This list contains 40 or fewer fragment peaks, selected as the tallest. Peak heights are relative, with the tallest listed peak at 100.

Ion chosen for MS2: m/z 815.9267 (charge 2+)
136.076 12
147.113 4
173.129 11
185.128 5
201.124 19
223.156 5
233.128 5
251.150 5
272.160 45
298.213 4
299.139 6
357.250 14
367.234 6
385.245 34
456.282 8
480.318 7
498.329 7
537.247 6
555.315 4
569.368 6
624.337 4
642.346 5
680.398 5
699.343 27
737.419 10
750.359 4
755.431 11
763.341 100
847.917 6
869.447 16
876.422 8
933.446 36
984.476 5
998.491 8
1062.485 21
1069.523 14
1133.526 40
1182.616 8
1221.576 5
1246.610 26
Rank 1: TVAIIAEGIPENM(+15.99)TR, firm, 99%
PTMs: oxidation on M13
Chemical formula: C69H119N19O24S
Error: -0.5 ppm
Bonds covered: 9 of 14
Precursor neutral mass: 1629.839 Da
Ion assignments:
136.076 12 ?
147.113 4 ?
173.129 11 a2
185.128 5 int AI
201.124 19 b2
223.156 5 ?
233.128 5 ?
251.150 5 ?
272.160 45 b3
298.213 4 int AII
299.139 6 ?
357.250 14 a4
367.234 6 b4-18
385.245 34 b4
456.282 8 ?
480.318 7 b5-18
498.329 7 b5
537.247 6 y4
555.315 4 ?
569.368 6 b6
624.337 4 ?
642.346 5 ?
680.398 5 b7-18
699.343 27 y6-64
737.419 10 b8-18
750.359 4 ?
755.431 11 b8
763.341 100 y6
847.917 6 ?
869.447 16 y8-64
876.422 8 y7
933.446 36 y8
984.476 5 ?
998.491 8 y9-64
1062.485 21 y9
1069.523 14 y10-64
1133.526 40 y10
1182.616 8 y11-64
1221.576 5 ?
1246.610 26 y11

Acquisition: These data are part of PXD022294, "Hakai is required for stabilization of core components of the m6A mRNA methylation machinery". The sample comes from Drosophila melanogaster. Proteins were proteolysed with trypsin. Acquisition details: instrument Q Exactive Plus, fragmentation HCD.